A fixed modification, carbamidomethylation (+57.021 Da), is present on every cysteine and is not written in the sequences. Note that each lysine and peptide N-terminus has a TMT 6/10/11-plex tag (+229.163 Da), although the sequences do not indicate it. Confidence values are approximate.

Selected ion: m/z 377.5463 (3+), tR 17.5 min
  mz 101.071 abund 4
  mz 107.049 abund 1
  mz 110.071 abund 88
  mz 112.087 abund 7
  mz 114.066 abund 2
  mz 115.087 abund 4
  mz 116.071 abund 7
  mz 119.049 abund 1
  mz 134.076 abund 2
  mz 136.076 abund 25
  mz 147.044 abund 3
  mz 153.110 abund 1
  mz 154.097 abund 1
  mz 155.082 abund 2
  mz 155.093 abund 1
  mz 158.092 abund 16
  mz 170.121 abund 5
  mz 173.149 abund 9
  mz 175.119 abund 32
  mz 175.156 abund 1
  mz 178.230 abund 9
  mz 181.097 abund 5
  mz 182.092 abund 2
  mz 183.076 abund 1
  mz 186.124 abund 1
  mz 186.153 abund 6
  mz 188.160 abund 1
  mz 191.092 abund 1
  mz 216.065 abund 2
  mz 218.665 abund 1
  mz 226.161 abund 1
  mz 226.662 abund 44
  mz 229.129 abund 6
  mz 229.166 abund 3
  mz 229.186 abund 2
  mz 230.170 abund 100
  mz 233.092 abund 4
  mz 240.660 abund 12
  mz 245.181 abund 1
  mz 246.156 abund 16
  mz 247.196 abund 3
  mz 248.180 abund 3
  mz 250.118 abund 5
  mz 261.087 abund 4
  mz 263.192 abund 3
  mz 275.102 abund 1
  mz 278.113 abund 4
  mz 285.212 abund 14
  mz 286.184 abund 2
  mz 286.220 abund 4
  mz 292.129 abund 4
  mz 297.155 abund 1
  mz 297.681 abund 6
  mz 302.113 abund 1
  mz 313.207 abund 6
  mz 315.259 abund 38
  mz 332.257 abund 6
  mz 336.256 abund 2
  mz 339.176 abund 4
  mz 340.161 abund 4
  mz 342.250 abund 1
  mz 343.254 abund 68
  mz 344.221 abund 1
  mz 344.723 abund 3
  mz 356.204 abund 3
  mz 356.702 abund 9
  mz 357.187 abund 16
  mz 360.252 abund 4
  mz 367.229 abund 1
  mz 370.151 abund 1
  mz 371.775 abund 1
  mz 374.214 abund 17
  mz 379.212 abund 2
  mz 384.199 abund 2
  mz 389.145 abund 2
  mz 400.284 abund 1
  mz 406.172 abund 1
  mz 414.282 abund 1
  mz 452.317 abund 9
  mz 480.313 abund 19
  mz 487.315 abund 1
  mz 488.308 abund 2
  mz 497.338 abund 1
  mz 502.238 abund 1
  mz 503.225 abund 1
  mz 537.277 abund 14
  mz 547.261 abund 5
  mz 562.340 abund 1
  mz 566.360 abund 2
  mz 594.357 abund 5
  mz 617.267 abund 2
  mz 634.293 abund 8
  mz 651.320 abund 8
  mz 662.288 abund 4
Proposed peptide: LHNYQAR
Chance of being right: 0.99
Alternatives: none found
Molecular formula: C47[13C]4H80N15[15N]O13
Bonds covered: 6 of 6
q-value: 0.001
Taxon: Rattus norvegicus
Stretches of unproven order: none
Fragment annotation: {"Imm-Q": 101.07, "Imm-H": 110.07, "Imm-R-NH3": 112.09, "Imm-Y": 136.08, "y1-NH3": 158.09, "y1": 175.12, "y2-NH3": 229.13, "whole tag": 230.17, "b2 2+": 240.66, "y2": 246.16, "internal NY-CO": 250.12, "internal NY": 278.11, "internal YQ": 292.13, "b3 2+": 297.68, "a1": 315.26, "b1": 343.25, "y3-H2O": 356.20, "y3-NH3": 357.19, "y3": 374.21, "b4 2+": 379.21, "internal NYQ": 406.17, "a2": 452.32, "b2": 480.31, "y4": 537.28, "a3": 566.36, "b3": 594.36, "y5-NH3": 634.29, "y5": 651.32}

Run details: Sampled organism(s): Rattus norvegicus. Enzymatic digestion was performed using trypsin. Instrument = Q Exactive; fragmentation = HCD.